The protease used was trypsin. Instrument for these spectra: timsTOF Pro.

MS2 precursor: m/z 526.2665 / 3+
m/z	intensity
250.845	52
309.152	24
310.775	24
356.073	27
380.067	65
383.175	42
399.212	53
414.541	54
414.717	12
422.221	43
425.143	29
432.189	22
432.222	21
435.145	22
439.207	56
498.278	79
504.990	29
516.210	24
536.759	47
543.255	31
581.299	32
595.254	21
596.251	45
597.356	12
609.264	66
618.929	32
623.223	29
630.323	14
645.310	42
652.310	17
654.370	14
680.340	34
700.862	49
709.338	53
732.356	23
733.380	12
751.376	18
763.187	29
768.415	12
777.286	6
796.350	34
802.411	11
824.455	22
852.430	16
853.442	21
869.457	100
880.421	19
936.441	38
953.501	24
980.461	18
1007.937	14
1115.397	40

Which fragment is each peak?
ion	m/z
y3 +SHR	399.21
y4 +V	498.28
y5 +V	597.36
y6 +G	654.37
y7 +N	768.42
y8 +T	869.46
y13²⁺	732.36
b5	609.26
b9	980.46
y7-NH3	751.38
y8-NH3	852.43

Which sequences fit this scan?
LAM[+15.9949]NYVTNGVVSHR
Reliability: confident

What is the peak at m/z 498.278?
m/z 498.278 corresponds to y4, i.e. the last 4 residues (VSHR), charge 1+.